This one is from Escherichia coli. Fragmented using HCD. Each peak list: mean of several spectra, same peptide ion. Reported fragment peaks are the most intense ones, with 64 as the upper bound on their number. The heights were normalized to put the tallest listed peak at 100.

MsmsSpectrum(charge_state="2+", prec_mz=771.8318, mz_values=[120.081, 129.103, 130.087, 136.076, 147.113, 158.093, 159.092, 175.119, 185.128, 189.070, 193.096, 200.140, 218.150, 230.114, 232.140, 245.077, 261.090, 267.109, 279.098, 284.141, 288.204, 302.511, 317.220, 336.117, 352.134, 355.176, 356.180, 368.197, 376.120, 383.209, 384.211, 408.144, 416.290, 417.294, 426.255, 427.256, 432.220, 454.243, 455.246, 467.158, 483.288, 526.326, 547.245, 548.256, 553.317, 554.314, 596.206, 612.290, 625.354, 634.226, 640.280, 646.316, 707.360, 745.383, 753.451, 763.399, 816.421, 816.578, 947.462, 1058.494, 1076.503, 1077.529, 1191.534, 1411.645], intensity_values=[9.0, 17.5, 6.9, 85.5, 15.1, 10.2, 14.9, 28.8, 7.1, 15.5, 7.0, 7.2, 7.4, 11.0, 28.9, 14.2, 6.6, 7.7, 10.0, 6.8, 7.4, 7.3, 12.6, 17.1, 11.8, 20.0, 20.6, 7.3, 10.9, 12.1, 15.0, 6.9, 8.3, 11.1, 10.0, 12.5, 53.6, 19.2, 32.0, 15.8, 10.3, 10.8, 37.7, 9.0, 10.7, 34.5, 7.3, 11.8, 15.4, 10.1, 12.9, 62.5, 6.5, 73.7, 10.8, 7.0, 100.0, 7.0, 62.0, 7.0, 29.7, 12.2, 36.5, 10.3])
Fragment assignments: y1 +R = 175.119, y2 +G = 232.140, y4 +AE = 432.220, y5 +D = 547.245, y6 +V = 646.316, y7 +V = 745.383, y8 +A = 816.421, y9 +M = 947.462, y10 +E = 1076.503, y11 +D = 1191.534, b2 +MG = 189.070, b3 +Y = 352.134, b4 +D = 467.158, b5 +E = 596.206, y1-NH3 = 158.093, y10-H2O = 1058.494, internal DE = 245.077, internal EM = 261.090, internal YD = 279.098, internal GYD = 336.117, internal DEM = 376.120, internal YDE = 408.144, Y immonium = 136.076, y5 M+1 = 548.256
Suggested sequence: MGYDEMAVVDAEGR [secure]
Formula: C63H99N17O24S2; Backbone bonds with an ion: 11 of 13; Order not fixed by the main ion series: M1-G2, A11-E12